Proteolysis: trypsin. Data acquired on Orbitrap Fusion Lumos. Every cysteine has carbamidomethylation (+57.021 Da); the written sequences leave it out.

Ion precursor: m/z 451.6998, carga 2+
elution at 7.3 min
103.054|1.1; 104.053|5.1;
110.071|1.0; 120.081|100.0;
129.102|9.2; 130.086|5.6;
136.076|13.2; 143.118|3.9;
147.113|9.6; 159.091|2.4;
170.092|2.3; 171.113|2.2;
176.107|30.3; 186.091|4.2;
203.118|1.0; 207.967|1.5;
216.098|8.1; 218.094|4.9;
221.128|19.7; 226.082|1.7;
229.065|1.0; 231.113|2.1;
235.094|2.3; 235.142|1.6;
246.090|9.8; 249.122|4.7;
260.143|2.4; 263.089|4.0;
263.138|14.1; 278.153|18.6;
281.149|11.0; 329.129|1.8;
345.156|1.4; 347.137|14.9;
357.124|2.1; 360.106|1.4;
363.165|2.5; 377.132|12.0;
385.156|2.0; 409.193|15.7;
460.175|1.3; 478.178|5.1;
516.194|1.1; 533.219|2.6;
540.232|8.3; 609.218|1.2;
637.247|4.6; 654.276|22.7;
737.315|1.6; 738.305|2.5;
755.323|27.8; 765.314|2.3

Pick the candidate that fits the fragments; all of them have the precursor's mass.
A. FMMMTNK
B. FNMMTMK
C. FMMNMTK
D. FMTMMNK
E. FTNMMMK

FTNMMMK, choice E. Looking at matched b and y ions, we get 2 for A, 3 for B, 2 for C, 2 for D and 8 for E.

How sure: 0.99
Assigned peaks:
- y1, 147.113
- y2, 278.153
- y3, 409.193
- y4, 540.232
- y5, 654.276
- y6, 755.323
- b2, 249.122
- b3, 363.165
- y1-H2O, 129.102
- y1-NH3, 130.086
- y2-H2O, 260.143
- y5-NH3, 637.247
- y6-H2O, 737.315
- b2-H2O, 231.113
- b3-H2O, 345.156
- a2, 221.128
- int(TN), 216.098
- int(NM-CO), 218.094
- int(MM-CO), 235.094
- int(NM), 246.090
- int(MM), 263.089
- int(TNM-H2O), 329.129
- int(TNM), 347.137
- int(NMM), 377.132
- int(TNMM), 478.178
- M immonium, 104.053
- F immonium, 120.081